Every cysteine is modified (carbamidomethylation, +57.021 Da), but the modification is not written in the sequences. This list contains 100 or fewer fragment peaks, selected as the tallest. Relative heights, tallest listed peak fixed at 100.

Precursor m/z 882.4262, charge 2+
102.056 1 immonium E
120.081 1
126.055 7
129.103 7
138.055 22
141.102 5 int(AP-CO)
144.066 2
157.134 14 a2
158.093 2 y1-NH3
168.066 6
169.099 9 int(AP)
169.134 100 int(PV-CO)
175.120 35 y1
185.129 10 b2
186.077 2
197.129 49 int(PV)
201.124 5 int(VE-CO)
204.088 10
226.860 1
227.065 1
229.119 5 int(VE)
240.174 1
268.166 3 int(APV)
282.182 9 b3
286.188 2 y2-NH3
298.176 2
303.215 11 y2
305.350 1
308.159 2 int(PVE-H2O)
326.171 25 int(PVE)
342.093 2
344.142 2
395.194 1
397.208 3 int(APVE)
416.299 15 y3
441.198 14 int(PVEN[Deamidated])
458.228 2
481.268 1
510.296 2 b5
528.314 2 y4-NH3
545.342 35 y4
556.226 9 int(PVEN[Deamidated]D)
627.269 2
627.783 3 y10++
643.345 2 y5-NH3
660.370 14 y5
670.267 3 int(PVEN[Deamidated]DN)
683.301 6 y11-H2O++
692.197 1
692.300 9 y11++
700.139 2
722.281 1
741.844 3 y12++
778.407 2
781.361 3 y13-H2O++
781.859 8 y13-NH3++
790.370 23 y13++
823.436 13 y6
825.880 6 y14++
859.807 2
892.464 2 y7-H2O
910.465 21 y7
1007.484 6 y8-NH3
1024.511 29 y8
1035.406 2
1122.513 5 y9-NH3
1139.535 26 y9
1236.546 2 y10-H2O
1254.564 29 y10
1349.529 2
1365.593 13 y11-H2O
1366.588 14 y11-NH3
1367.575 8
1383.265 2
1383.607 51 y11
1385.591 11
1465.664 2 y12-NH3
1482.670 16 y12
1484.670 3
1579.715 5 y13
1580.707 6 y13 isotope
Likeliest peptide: IAPVEN[Deamidated]DNSYDELKR
Confidence: 99%
Mods: deamidation on N6; Elemental formula: C75H118N20O29; Precursor error: +0.3 ppm; Protein: Proteasome activator complex subunit 4 (PSME4, Q14997); Measured neutral mass: 1762.838 Da

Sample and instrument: The sample material stems from Homo sapiens. Conditions of this sample: material: ejaculated spermatozoa. The peptides result from digestion with trypsin. Peptides were fragmented with HCD.